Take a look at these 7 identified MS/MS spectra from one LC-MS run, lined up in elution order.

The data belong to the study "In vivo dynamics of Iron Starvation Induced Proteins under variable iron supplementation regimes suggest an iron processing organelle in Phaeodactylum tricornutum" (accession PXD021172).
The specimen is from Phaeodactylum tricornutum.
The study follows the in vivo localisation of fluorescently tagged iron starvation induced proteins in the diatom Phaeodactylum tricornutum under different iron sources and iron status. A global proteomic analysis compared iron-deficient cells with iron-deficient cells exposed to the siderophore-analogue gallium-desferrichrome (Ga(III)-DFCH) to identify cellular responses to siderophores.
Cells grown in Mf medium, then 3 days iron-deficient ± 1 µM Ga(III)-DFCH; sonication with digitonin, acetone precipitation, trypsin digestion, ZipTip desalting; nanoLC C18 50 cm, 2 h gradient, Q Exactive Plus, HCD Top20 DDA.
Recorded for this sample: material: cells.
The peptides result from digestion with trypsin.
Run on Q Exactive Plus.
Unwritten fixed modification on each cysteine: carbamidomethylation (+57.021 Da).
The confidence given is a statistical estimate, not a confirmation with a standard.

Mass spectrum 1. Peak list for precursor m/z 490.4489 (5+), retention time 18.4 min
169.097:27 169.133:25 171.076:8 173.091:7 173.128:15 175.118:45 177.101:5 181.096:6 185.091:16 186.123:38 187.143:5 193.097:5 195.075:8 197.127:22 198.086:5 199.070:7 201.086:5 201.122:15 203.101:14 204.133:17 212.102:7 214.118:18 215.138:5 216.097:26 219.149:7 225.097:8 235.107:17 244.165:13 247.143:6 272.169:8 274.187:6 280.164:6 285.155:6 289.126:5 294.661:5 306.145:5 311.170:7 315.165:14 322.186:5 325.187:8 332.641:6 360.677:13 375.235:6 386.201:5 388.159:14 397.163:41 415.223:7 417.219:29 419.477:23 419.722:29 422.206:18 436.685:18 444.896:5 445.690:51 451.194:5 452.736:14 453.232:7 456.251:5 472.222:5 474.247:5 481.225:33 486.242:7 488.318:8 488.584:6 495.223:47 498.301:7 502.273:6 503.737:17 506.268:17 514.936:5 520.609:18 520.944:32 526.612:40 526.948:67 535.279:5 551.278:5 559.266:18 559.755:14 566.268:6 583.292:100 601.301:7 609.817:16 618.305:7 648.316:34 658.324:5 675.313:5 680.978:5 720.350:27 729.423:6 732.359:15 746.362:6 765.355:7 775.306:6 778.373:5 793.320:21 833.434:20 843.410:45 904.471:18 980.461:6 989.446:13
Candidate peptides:
#1 HSNTHSEPVQITNVALHPSHSR [firm, 99%]
Mods: none
Error: +1.1 ppm
Explained intensity: 38%
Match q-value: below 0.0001
Source protein: Uncharacterized protein (PTTT1_LOCUS24149, A0A8J9SWI7)
Residues: 253-274
Matched peaks: 583.292 is y5, 445.690 is b8++, 495.223 is b9++, 175.118 is y1, 397.163 is b7++, 417.219 is y7++, 720.350 is y6, 793.320 is b7, 833.434 is y7, 904.471 is y8, 436.685 is b8-H2O++, 609.817 is y11++, 388.159 is b7-H2O++, 315.165 is int TNV, 452.736 is y8++, 989.446 is b9, 360.677 is y6++, 225.097 is b2, 325.187 is int PVQ, 486.242 is y4, 601.301 is y11-NH3++, 566.268 is y5-NH3, 285.155 is int NVA, 332.641 is b6++, 775.306 is b7-H2O, 502.273 is y9++, 386.201 is int TNVA, 322.186 is int ALH, 289.126 is b5++, 451.194 is int HSEP

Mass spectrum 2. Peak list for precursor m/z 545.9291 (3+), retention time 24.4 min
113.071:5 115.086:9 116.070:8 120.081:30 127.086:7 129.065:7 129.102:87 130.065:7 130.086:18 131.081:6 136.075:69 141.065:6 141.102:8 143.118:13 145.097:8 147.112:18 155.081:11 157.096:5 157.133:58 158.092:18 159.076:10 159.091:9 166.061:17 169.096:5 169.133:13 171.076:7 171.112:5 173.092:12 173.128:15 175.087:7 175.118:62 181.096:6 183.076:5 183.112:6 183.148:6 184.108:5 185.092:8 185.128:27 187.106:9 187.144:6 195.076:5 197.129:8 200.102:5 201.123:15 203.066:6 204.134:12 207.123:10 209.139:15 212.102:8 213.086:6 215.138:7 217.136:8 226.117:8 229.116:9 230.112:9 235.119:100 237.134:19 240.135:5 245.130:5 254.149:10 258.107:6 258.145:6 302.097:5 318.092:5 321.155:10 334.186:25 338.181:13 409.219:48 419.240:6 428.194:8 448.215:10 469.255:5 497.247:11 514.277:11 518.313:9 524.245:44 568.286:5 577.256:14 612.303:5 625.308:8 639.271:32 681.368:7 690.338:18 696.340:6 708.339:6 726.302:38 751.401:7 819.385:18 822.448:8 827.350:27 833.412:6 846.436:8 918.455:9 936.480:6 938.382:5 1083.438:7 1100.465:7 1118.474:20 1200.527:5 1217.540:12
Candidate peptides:
#1 LAPHVYQTSDDAYR [firm, 99%]
Mods: none
Error: -2.1 ppm
Explained intensity: 39%
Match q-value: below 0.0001
Source protein: Myosin B (C6JVY4)
Residues: 218-231
Matched peaks: 136.075 is immonium Y, 175.118 is y1, 157.133 is a2, 409.219 is y3, 524.245 is y4, 726.302 is y6, 639.271 is y5, 185.128 is b2, 827.350 is y7, 334.186 is int PHV, 1118.474 is y9, 158.092 is y1-NH3, 338.181 is y2, 1217.540 is y10, 497.247 is int PHVY, 321.155 is y2-NH3, 625.308 is int PHVYQ, 1100.465 is y9-H2O, 681.368 is b6, 419.240 is b4, 938.382 is y8-NH3, 318.092 is int SDD, 302.097 is int DDA

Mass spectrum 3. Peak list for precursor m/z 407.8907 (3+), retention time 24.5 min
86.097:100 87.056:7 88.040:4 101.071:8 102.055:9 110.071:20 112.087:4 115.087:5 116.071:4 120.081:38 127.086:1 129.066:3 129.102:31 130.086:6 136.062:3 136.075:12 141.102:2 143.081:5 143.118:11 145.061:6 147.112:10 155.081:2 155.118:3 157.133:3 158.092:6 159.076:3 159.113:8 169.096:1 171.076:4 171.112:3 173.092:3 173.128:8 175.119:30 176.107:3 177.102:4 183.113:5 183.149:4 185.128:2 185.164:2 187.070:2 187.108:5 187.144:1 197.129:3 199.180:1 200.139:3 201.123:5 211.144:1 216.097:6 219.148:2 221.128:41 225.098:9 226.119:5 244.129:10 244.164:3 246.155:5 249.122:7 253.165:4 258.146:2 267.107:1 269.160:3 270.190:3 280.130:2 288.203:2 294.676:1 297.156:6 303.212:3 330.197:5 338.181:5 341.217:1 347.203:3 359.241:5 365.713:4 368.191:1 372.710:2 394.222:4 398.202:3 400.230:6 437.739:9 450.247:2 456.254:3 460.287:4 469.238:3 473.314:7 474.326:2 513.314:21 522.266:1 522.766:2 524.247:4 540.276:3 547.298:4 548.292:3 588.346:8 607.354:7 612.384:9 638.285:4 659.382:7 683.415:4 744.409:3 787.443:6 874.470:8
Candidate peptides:
#1 TFVSGAADGLKR [firm, 99%]
Mods: none
Error: -0.9 ppm
Explained intensity: 55%
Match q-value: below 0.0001
Source protein: Guanine nucleotide-binding protein subunit beta-like protein (PTTT1_LOCUS55505, A0A8J9TPX7)
Residues: 207-218
Matched peaks: 86.097 is immonium L/I, 221.128 is a2, 120.081 is immonium F, 175.119 is y1, 143.118 is int GL-CO, 244.129 is int VSG, 437.739 is y9++, 101.071 is int GA-CO, 874.470 is y9, 588.346 is y5, 159.113 is int VS-CO, 473.314 is y4, 659.382 is y6, 249.122 is b2, 145.061 is int SG, 216.097 is int SGA, 158.092 is y1-NH3, 787.443 is y8, 187.108 is int VS, 330.197 is y6++, 115.087 is int AA-CO, 143.081 is int AA, 226.119 is int VSG-H2O, 112.087 is immonium R-NH3, 394.222 is y8++, 365.713 is y7++, 88.040 is immonium D, 171.112 is int GL, 200.139 is y3-NH3++, 129.066 is int GA, 303.212 is y2, 159.076 is int AD-CO, 187.070 is int AD, 169.096 is int VS-H2O, 294.676 is y5++

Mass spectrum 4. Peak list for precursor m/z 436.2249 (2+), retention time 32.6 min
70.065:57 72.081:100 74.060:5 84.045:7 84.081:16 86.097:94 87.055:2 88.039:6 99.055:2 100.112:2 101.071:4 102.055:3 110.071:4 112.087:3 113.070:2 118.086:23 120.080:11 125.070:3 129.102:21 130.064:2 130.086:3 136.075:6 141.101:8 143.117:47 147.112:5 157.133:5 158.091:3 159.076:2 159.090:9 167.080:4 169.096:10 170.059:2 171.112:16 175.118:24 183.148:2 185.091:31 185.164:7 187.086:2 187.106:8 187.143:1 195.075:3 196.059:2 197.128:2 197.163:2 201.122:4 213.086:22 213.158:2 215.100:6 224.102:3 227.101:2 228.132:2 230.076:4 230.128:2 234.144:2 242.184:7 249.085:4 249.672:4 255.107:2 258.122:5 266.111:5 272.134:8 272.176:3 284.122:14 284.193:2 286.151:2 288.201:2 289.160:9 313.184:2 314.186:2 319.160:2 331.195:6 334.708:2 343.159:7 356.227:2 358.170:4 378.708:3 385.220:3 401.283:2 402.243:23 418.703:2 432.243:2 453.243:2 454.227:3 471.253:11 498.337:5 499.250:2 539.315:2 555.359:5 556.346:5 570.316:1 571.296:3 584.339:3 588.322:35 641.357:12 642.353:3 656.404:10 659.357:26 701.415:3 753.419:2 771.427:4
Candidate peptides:
#1 DPAWINR [firm, 99%]
Mods: none
Error: +0.5 ppm
Explained intensity: 47%
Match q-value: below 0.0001
Source protein: Transketolase N-terminal domain-containing protein (PTTT1_LOCUS14461, A0A8J9S3T0)
Residues: 52-58
Matched peaks: 86.097 is immonium L/I, 70.065 is immonium P, 588.322 is y4, 185.091 is a2, 659.357 is y5, 175.118 is y1, 402.243 is y3, 213.086 is b2, 284.122 is b3, 169.096 is int PA, 289.160 is y2, 159.090 is immonium W, 141.101 is int PA-CO, 272.134 is y2-NH3, 88.039 is a1, 266.111 is b3-H2O, 258.122 is int AW, 378.708 is y6++, 158.091 is y1-NH3, 195.075 is b2-H2O, 385.220 is y3-NH3, 571.296 is y4-NH3, 112.087 is immonium R-NH3, 230.128 is int AW-CO, 286.151 is y4-NH3++, 228.132 is int IN, 87.055 is immonium N

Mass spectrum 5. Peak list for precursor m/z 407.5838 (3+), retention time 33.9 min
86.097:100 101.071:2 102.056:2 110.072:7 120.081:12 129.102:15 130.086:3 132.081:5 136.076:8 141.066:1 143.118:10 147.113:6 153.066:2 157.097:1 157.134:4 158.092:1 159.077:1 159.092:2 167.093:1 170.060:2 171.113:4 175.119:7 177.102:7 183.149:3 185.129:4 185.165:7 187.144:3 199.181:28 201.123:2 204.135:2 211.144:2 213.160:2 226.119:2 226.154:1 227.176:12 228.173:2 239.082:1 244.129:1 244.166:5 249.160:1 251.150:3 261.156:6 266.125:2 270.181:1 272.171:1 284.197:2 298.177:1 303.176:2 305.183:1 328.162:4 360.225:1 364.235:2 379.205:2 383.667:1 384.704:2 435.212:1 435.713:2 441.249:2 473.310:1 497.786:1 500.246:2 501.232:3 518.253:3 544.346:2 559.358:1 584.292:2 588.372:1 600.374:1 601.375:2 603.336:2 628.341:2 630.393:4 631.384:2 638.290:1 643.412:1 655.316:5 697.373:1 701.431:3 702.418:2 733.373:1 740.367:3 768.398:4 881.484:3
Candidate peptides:
#1 ILILLHQENK [firm, 99%]
Mods: none
Error: +0.6 ppm
Explained intensity: 59%
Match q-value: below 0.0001
Source protein: Proteasome subunit alpha type (PHATRDRAFT_5685, B7GCR3)
Residues: 203-212
Matched peaks: 86.097 is immonium L/I, 199.181 is a2, 129.102 is y1-H2O, 227.176 is b2, 110.072 is immonium H, 147.113 is y1, 261.156 is y2, 655.316 is y5, 768.398 is y6, 328.162 is y5++, 130.086 is y1-NH3, 881.484 is y7, 501.232 is y4-NH3, 251.150 is int LH, 518.253 is y4, 266.125 is int HQ, 384.704 is y6++, 101.071 is immonium Q, 364.235 is int LLH, 441.249 is y7++, 102.056 is immonium E, 500.246 is y4-H2O, 244.129 is y2-NH3, 497.786 is y8++, 638.290 is y5-NH3
Probably mixed in: GLVALVNK (2+, m/z 407.26): 171.113 is b2, 270.181 is b3, 360.225 is y3, 473.310 is y4, 544.346 is y5, 643.412 is y6

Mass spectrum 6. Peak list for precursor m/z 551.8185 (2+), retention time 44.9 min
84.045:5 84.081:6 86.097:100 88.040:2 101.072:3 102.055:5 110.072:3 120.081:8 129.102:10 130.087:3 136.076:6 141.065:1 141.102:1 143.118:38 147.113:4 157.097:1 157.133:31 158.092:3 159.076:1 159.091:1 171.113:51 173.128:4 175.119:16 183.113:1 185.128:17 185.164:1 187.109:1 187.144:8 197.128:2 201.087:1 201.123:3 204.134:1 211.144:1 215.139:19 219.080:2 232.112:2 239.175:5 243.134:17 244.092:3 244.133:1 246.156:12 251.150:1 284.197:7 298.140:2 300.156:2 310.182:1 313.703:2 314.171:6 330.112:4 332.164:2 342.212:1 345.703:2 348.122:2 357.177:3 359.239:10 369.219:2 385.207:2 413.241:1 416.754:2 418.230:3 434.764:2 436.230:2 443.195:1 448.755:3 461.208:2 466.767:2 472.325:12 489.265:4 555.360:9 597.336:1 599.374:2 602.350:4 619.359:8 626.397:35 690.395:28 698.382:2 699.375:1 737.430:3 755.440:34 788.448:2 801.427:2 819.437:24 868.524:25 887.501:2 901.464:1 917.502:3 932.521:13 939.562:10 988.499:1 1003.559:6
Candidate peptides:
#1 VALEAM[Oxidation]ILAR [firm, 99%]
Mods: oxidation on M6
Error: +0.8 ppm
Explained intensity: 81%
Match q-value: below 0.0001
Source protein: Ribulose bisphosphate carboxylase large chain (rbcL, Q9TK52)
Residues: 425-434
Matched peaks: 86.097 is immonium L/I, 171.113 is b2, 143.118 is a2, 626.397 is y6-CH4SO, 755.440 is y7-CH4SO, 157.133 is int AL-CO, 690.395 is y6, 868.524 is y8-CH4SO, 819.437 is y7, 215.139 is int LE-CO, 243.134 is int LE, 185.128 is int AL, 175.119 is y1, 932.521 is y8, 246.156 is y2, 472.325 is y4, 939.562 is y9-CH4SO, 359.239 is y3, 555.360 is y5-CH4SO, 619.359 is y5, 284.197 is b3, 1003.559 is y9, 314.171 is int ALE, 102.055 is immonium E, 84.045 is immonium E-H2O, 330.112 is int EAM[Oxidation]-H2O, 158.092 is y1-NH3, 345.703 is y6++, 801.427 is y7-H2O, 219.080 is int AM[Oxidation], 348.122 is int EAM[Oxidation], 332.164 is int AM[Oxidation]I, 461.208 is int LEAM[Oxidation], 466.767 is y8++, 434.764 is y8-CH4SO++, 313.703 is y6-CH4SO++, 385.207 is int ALEA, 413.241 is b4, 201.087 is int EA, 310.182 is y5++, 342.212 is y3-NH3

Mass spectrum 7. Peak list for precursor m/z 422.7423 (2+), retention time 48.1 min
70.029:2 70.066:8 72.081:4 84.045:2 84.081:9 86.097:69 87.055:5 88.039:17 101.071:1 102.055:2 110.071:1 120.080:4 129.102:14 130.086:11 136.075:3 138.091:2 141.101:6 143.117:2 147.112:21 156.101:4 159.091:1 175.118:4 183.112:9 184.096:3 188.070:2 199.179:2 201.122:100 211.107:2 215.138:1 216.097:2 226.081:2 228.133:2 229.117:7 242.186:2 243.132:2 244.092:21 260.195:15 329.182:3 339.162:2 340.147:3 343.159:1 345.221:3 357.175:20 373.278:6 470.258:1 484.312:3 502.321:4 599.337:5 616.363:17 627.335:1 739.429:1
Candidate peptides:
#1 DLNELLK [firm, 99%]
Mods: none
Error: -0.2 ppm
Explained intensity: 84%
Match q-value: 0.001
Source protein: Uncharacterized protein (PTTT1_LOCUS32222, A0A8J9SAM8)
Residues: 92-98
Matched peaks: 201.122 is a2, 86.097 is immonium L/I, 147.112 is y1, 244.092 is int NE, 357.175 is int LNE, 88.039 is a1, 616.363 is y5, 260.195 is y2, 129.102 is y1-H2O, 130.086 is y1-NH3, 84.081 is immonium K-NH3, 229.117 is b2, 373.278 is y3, 87.055 is immonium N, 599.337 is y5-NH3, 502.321 is y4, 484.312 is y4-H2O, 242.186 is y2-H2O, 216.097 is int NE-CO, 226.081 is int NE-H2O, 84.045 is immonium E-H2O, 339.162 is int LNE-H2O, 228.133 is int LN, 243.132 is int EL, 102.055 is immonium E, 211.107 is b2-H2O, 470.258 is int LNEL, 343.159 is b3, 215.138 is int EL-CO